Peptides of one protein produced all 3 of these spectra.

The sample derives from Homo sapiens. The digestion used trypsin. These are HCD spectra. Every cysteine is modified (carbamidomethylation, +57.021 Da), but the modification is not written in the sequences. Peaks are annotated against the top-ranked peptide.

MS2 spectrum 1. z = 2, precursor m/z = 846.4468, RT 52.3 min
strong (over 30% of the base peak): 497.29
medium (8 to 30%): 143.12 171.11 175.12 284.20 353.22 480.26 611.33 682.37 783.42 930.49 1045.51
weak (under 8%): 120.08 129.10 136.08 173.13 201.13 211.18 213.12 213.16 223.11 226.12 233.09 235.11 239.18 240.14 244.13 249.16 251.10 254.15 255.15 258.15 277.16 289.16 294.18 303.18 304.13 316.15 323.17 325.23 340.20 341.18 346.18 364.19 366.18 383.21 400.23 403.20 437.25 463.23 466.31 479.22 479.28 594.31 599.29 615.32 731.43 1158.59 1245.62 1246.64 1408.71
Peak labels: y(1) +R 175.12, y(2) +Q 303.18, y(3) +P 400.23, y(4) +P 497.29, y(5) +N 611.33, y(6) +A 682.37, y(7) +T 783.42, y(8) +F 930.49, y(9) +N(deam) 1045.51, y(10) +L 1158.59, y(12) +YS 1408.71, b(2) +AV 171.11, b(3) +I 284.20, y(3)-NH3 383.21, y(4)-H2O 479.28, y(4)-NH3 480.26, y(5)-NH3 594.31, a(2) 143.12, internal SL-CO 173.13, internal SL 201.13, internal VI 213.16, internal YS-CO 223.11, internal PQ 226.12, internal YS-H2O 233.09, internal IY-CO 249.16, internal YS 251.10, internal IY 277.16, internal SLN(deam) 316.15, internal PPQ 323.17, internal IYS-H2O 346.18, internal IYS 364.19, internal YSLN(deam) 479.22, F immonium 120.08, Y immonium 136.08
Proposed sequence: AVIYSLN(deam)FTANPPQR - 0.99

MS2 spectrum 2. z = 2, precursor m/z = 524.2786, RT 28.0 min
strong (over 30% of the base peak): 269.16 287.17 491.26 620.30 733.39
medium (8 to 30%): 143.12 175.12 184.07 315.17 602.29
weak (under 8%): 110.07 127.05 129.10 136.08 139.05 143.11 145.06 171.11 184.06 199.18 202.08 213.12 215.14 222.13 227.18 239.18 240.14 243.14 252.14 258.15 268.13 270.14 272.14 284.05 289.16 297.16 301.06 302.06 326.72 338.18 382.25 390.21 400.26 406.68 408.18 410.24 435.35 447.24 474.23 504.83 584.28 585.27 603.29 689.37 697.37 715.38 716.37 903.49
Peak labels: y(1) +R 175.12, y(2) +N 289.16, y(3) +T 390.21, y(4) +T 491.26, y(5) +Q(deam) 620.30, y(6) +I 733.39, y(8) +GI 903.49, b(2) +GS 145.06, b(3) +G 202.08, b(4) +I 315.17, y(2)-NH3 272.14, y(4)-NH3 474.23, y(5)-H2O 602.29, y(6)-H2O 715.38, y(6)-NH3 716.37, b(2)-H2O 127.05, b(3)-H2O 184.07, b(4)-H2O 297.16, b(5)-H2O 410.24, a(4) 287.17, internal GI-CO 143.12, internal GI 171.11, internal II-CO 199.18, internal IQ(deam)-CO 215.14, internal II 227.18, internal SGI-H2O 240.14, internal IQ(deam) 243.14, internal SGI 258.15
Proposed sequence: GSGIIQ(deam)TTNR - 0.99

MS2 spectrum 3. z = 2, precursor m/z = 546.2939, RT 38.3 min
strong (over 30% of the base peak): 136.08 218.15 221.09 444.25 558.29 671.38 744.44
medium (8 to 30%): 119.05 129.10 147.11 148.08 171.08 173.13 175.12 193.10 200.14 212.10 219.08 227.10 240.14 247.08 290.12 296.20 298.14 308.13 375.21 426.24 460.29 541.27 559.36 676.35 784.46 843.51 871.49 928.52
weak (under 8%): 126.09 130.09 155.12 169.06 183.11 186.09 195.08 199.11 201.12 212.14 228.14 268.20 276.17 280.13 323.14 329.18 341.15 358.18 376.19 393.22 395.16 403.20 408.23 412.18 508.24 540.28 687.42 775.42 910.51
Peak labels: y(1) +K 147.11, y(2) +A 218.15, y(4) +PQ(deam) 444.25, y(5) +N 558.29, y(6) +L 671.38, y(7) +L 784.46, y(8) +S 871.49, y(9) +G 928.52, b(2) +YG 221.09, b(3) +S 308.13, y(1)-H2O 129.10, y(1)-NH3 130.09, y(2)-H2O 200.14, y(2)-NH3 201.12, y(3)-H2O 329.18, y(4)-H2O 426.24, y(5)-NH3 541.27, y(9)-H2O 910.51, b(3)-H2O 290.12, b(4)-H2O 403.20, a(2) 193.10, a(3) 280.13, internal PQ(deam)-CO 199.11, internal NP 212.10, internal PQ(deam) 227.10, internal LN 228.14, internal PQ(deam)A 298.14, internal NPQ(deam) 341.15, internal NPQ(deam)A 412.18, Y immonium 136.08
Proposed sequence: YGSLLNPQ(deam)AK - 0.99

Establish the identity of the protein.
Tectonic-1 (TCTN1, Q2MV58).

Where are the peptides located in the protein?
AVIYSLNFTANPPQR (124-138), GSGIIQTTNR (397-406), YGSLLNPQAK (516-525).

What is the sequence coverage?
Coverage = 35/587 residues = 6%.